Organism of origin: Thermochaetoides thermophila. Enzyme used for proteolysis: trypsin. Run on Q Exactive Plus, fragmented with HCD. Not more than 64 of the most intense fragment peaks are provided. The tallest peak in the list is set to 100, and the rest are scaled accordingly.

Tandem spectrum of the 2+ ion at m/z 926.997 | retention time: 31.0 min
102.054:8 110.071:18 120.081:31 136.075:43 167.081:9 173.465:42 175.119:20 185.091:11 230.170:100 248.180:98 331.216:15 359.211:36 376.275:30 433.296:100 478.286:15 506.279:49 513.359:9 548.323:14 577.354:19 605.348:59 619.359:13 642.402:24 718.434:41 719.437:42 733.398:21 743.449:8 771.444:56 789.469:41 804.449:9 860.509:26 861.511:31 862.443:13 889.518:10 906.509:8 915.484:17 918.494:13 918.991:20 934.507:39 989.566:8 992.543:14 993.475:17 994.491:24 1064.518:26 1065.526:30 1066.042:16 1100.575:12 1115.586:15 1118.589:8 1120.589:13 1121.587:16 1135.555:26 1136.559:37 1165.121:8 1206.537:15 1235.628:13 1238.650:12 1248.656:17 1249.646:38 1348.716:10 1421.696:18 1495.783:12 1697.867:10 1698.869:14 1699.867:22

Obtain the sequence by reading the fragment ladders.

A neutral mass of 1851.979 Da follows from the precursor at m/z 926.997 with charge 2+.

The y-ion series, read from the C-terminus, with a start of 19.018 (water plus a proton):
y1 376.275: +357.257 = K(+229.16)
y2 433.296: +57.021 = G
y3 548.323: +115.027 = D
y4 619.359: +71.036 = A
y5 733.398: +114.039 = N
y6 862.443: +129.045 = E
y8 1064.518: +202.075 = a mass that would fit A + M, or D + S
y9 1135.555: +71.037 = A
What is left from the last y ion to MH+: 717.43 = a gap, left open

b-ion series, N-terminus onward, starting at 1.007 (a proton):
b1 359.211: +358.204 = E with the terminal +229.16
b2 506.279: +147.068 = F
b3 605.348: +99.069 = V
b4 718.434: +113.086 = L/I
b5 789.469: +71.035 = A
b6 860.509: +71.040 = A
b8 1120.589: +260.080 = a mass that would fit E + M

Given the precursor mass, the b ion at 860.509 and the y ion at 862.443 break bonds that are 131.04 apart: M

Match = [TMT6plex]-EFVLAAMENADGK[TMT6plex], mass (calc.) = 1851.981 Da. These steps cannot tell L from I.

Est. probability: 99%
Peak labels: {"230.170": "tag ion", "433.296": "y2+", "605.348": "b3+", "506.279": "b2+", "789.469": "b5+", "718.434": "b4+", "359.211": "b1+", "120.081": "F immonium", "376.275": "y1+", "1065.526": "y8+ isotope", "860.509": "b6+", "1064.518": "y8+", "1135.555": "y9+", "733.398": "y5+", "577.354": "a3+", "1121.587": "b8+ isotope", "331.216": "a1+", "478.286": "a2+", "548.323": "y3+", "862.443": "y6+", "1120.589": "b8+", "619.359": "y4+", "102.054": "E immonium"}